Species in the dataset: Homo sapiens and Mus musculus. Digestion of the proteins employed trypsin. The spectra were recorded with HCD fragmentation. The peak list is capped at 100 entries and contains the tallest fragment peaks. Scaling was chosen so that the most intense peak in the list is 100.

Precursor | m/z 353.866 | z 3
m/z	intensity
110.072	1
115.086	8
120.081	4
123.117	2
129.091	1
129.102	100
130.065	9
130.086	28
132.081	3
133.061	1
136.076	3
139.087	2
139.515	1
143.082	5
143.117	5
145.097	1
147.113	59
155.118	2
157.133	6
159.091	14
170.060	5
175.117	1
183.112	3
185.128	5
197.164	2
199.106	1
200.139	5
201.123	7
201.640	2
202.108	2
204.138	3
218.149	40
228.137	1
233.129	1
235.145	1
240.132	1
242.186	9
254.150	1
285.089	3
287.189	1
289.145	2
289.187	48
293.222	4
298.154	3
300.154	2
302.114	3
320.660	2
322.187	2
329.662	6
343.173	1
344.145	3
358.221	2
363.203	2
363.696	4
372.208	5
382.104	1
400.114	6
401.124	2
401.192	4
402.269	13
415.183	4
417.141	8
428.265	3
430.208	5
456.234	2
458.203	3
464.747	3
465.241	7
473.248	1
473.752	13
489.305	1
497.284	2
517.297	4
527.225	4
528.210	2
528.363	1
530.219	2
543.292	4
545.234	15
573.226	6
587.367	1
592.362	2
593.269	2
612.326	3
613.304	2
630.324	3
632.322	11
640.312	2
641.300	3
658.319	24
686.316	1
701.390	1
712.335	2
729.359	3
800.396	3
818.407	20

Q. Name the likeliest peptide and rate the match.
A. IKWDDLAAK [almost certain]

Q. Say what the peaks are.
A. 115.09: internal AA-CO | 129.10: y1-H2O | 130.09: y1-NH3 | 143.08: internal AA | 145.10: y3 2+ | 147.11: y1 | 157.13: internal LA-CO | 159.09: imm(W) | 185.13: internal LA | 200.14: y2-H2O | 201.12: y2-NH3 | 201.64: y4 2+ | 218.15: y2 | 242.19: b2 | 289.19: y3 | 300.15: internal DLA | 302.11: internal WD | 320.66: b5-H2O 2+ | 329.66: b5 2+ | 344.15: internal DDL | 401.19: y7-NH3 2+ | 402.27: y4 | 415.18: internal DDLA | 417.14: internal WDD | 428.27: b3 | 430.21: internal KWD | 464.75: y8-H2O 2+ | 465.24: y8-NH3 2+ | 473.75: y8 2+ | 517.30: y5 | 543.29: b4 | 545.23: internal KWDD | 630.32: a5 | 632.32: y6 | 640.31: b5-H2O | 658.32: b5 | 800.40: y7-H2O | 818.41: y7

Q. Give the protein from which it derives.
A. Ribosomal protein S6 kinase alpha-5 (Rps6ka5, Q8C050, Mus musculus), residues 320 to 328.